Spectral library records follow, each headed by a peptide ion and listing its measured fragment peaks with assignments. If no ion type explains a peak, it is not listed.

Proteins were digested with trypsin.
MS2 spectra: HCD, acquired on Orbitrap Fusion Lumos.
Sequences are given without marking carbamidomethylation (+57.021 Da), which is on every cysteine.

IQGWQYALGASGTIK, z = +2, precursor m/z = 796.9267
129.10 24 y1-H2O
136.08 25 Y immonium
159.09 27 W immonium
225.12 22 b2-NH3
242.15 70 b2
299.17 44 b3
372.17 26 int. QGW
505.30 28 y5
633.36 78 y7
731.88 62 y14-NH3++
746.44 51 y8
817.48 73 y9
980.55 100 y10
1091.58 32 y11-NH3
1108.60 56 y11
1351.70 99 y13
Confidence in the match: 99%